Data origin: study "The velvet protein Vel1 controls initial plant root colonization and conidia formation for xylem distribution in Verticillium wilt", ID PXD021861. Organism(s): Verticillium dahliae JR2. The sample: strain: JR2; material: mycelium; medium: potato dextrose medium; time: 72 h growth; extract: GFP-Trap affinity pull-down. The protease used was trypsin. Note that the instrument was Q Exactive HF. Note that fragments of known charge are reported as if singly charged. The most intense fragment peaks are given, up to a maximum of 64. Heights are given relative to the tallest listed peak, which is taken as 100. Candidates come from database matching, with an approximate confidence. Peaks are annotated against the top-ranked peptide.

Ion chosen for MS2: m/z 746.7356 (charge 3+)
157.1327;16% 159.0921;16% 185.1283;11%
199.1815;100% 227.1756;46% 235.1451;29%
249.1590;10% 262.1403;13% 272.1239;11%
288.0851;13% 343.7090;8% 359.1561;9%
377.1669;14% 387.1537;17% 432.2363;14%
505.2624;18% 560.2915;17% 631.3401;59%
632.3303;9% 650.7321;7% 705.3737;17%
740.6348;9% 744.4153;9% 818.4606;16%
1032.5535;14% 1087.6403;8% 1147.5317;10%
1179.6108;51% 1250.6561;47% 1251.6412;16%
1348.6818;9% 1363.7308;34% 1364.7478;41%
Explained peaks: 262.1403 y2 +DK, 377.1669 y3 +D, 505.2624 y4 +K, 705.3737 y6 +SI, 818.4606 y7 +L, 1032.5535 y9 +DV, 1179.6108 y10 +F, 1250.6561 y11 +A, 1363.7308 y12 +L, 227.1756 b2 +II, 359.1561 y3-H2O, 199.1815 a2, 157.1327 int(LA-CO), 185.1283 int(LA), 272.1239 int(DGV)
Interpretation: IIYVDDGVLAFDVLSIKDDK - very high
Modifications: none
Formula: C103H164N22O33
Intensity explained: 58%
Backbone bonds with an ion: 10 of 19
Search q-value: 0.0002
Protein match: Pyruvate kinase (BJF96_g1219, A0A2J8CF38)
Organism: Verticillium dahliae
Neutral mass: 2237.185 Da